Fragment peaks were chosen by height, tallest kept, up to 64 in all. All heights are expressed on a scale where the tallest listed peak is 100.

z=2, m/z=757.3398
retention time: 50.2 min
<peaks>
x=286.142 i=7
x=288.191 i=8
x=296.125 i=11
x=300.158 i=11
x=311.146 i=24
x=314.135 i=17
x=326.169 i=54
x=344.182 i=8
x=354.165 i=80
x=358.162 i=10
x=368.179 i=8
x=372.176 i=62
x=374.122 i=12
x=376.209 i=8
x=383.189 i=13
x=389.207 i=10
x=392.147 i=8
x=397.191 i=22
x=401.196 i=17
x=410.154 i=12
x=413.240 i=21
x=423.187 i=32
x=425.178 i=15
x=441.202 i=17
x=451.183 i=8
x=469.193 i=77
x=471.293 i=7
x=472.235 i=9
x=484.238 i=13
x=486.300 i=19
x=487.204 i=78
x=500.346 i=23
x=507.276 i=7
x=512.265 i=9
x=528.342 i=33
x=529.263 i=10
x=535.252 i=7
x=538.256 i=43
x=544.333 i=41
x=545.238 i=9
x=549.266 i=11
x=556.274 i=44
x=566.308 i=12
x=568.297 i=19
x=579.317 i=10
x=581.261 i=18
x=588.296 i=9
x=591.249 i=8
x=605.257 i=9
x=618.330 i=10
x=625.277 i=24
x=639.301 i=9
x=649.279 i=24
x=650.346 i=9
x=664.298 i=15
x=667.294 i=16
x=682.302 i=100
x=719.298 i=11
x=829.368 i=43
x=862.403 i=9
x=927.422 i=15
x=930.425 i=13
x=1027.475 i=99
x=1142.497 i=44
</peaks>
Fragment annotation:
- 410.154: y3 +EDF
- 538.256: y4 +K
- 625.277: y5 +S
- 682.302: y6 +G
- 829.368: y7 +F
- 930.425: y8 +T
- 1027.475: y9 +P
- 1142.497: y10 +D
- 372.176: b3 +EEI
- 487.204: b4 +D
- 392.147: y3-H2O
- 664.298: y6-H2O
- 354.165: b3-H2O
- 469.193: b4-H2O
- 667.294: b6-H2O
- 344.182: a3
- 296.125: internal DPT-H2O
- 314.135: internal DPT
- 326.169: internal IDP
- 358.162: internal EID
Top hit: EEIDPTFGSKEDF
Chance of being right: 0.99
Also possible: none found
PTMs: none; Error: +2.0 ppm; Explained intensity: 56%; Cleavages seen: 8 of 12; From protein: Amino acid transporter heavy chain SLC3A2 (Cadr_000014313, A0A5N4DNW8); Residues whose order the peaks leave open: E1-I3, E11-F13

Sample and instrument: The origin of the sample is Camelus dromedarius. Recorded for this sample: run type: fraction series; material: supraoptic nucleus; setting: winter; extract: aqueous 2,5-dihydroxybenzoic acid extract, C18 HPLC fraction. The peptides were analyzed without enzymatic digestion. Data were collected on impact HD.